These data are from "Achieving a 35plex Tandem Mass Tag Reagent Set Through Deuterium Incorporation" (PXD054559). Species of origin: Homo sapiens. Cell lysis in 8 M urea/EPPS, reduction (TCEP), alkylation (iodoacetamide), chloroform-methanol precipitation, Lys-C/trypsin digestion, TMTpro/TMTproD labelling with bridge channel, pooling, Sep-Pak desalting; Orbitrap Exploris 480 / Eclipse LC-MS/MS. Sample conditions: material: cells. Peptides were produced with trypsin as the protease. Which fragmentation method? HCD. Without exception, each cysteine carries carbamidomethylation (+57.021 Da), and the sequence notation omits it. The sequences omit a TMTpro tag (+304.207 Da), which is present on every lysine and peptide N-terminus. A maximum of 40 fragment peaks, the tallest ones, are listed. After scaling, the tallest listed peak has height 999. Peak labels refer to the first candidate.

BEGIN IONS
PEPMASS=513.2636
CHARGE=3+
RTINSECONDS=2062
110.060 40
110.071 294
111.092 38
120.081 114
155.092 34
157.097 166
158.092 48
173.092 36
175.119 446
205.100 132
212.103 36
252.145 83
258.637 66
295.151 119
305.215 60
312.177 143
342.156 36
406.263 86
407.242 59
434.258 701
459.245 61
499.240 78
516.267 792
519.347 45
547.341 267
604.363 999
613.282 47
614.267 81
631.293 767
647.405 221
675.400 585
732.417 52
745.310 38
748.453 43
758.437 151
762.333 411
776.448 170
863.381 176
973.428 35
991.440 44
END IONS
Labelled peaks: y_1 = 175.12, y_2 = 312.18, y_3 = 459.25, y_4 = 516.27, y_4²⁺ = 258.64, y_5 = 631.29, y_6 = 762.33, y_7 = 863.38, y_9 = 991.44, b_1 = 434.26, b_2 = 547.34, b_3 = 604.36, b_4 = 675.40, b_5 = 776.45, y_1-NH3 = 158.09, y_2-NH3 = 295.15, y_4-NH3 = 499.24, y_5-H2O = 613.28, y_5-NH3 = 614.27, y_6-NH3 = 745.31, y_9-H2O = 973.43, b_5-H2O = 758.44, a_1 = 406.26, a_2 = 519.35, a_4 = 647.41, a_5 = 748.45, internal AT = 173.09, internal GFH = 342.16, Imm-H = 110.07, Imm-F = 120.08, intact tag = 305.22
Candidate: ELGATMDGFHR (confidence 0.99)
Modifications: only the fixed ones
Formula: C60[13C]7H105N17[15N]2O20S
Calculated monoisotopic mass: 1536.7680 Da
Precursor error: +0.7 ppm
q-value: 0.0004
Source protein: WASH complex subunit 5 (WASHC5, Q12768)
Position in protein: 743-753
Stretches of unproven order: none